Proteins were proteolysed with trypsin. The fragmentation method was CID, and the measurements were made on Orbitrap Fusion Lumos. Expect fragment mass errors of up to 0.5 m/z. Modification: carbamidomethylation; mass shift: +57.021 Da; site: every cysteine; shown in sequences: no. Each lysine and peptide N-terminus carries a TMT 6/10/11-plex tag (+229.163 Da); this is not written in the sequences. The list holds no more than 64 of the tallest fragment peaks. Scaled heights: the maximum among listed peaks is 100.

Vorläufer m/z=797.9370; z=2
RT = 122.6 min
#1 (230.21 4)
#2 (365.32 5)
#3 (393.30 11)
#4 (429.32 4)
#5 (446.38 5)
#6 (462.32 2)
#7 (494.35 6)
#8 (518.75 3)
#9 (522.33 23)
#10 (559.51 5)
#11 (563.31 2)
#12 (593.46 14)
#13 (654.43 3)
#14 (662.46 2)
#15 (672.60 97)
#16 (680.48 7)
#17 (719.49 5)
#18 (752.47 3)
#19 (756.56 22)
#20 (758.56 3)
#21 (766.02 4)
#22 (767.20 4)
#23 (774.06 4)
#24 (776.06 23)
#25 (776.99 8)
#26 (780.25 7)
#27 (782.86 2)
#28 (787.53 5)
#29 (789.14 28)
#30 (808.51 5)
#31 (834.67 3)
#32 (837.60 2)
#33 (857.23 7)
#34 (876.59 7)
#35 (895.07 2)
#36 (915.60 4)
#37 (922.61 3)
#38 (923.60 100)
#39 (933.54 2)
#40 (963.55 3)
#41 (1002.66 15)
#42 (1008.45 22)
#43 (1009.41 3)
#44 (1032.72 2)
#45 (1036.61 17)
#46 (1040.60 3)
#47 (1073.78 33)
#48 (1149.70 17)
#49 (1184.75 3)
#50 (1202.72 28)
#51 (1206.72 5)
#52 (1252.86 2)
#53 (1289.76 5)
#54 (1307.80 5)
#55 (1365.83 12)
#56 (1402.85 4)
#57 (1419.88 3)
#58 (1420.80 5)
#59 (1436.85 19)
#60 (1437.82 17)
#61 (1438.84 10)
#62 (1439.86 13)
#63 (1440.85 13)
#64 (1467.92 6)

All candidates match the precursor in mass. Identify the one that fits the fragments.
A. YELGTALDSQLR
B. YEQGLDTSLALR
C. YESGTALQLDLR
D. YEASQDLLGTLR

Option D.

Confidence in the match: almost certain, 99%
Annotated peaks:
365.32 → a1+
393.30 → b1+
429.32 → y4-NH3+
446.38 → y4+
494.35 → a2+
522.33 → b2+
559.51 → y5+
593.46 → b3+
654.43 → y6-H2O+
662.46 → b4-H2O+
672.60 → y6+
680.48 → b4+
787.53 → y7+
789.14 → p-H2O++
808.51 → b5+
915.60 → y8+
923.60 → b6+
1002.66 → y9+
1036.61 → b7+
1073.78 → y10+
1149.70 → b8+
1184.75 → y11-H2O+
1202.72 → y11+
1206.72 → b9+
1289.76 → b10-H2O+
1307.80 → b10+
1402.85 → b11-H2O+
1420.80 → b11+